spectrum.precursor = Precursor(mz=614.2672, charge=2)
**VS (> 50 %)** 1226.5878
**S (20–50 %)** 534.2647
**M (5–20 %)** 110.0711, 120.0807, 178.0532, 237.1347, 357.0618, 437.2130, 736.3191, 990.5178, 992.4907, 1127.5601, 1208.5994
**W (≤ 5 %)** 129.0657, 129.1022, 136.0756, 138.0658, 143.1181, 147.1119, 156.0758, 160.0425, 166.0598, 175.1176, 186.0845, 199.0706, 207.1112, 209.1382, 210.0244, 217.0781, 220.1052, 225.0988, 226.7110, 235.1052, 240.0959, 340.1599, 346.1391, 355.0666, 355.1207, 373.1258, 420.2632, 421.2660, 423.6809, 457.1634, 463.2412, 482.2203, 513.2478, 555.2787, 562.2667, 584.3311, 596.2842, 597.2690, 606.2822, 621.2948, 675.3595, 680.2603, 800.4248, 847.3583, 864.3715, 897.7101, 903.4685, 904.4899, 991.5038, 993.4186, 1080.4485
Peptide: FSEQDSPPPSH (99%)
Elemental formula: C53H74N14O20
Precursor error: -0.4 ppm
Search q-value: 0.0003
From protein: Ubiquitin carboxyl-terminal hydrolase 20 (USP20, Q9Y2K6)
Residues: 107-117
Species: Homo sapiens
Neutral mass: 1226.520 Da
Specificity: one end was not made by the enzyme
Peak labels: 110.0711 [Imm-H]; 120.0807 [Imm-F]; 138.0658 [y1-H2O]; 156.0758 [y1]; 207.1112 [a2]; 225.0988 [y2-H2O]; 235.1052 [b2]; 340.1599 [y3]; 346.1391 [b3-H2O]; 423.6809 [y8-H2O(2+)]; 437.2130 [y4]; 534.2647 [y5]; 621.2948 [y6]; 736.3191 [y7]; 847.3583 [y8-NH3]; 864.3715 [y8]; 993.4186 [y9]; 1080.4485 [y10]

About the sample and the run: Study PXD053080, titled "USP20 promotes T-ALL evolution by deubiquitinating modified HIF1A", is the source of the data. Biological source: Homo sapiens. The peptides result from digestion with trypsin. The instrument was Orbitrap Exploris 480. Note that fragments of known charge are reported as if singly charged.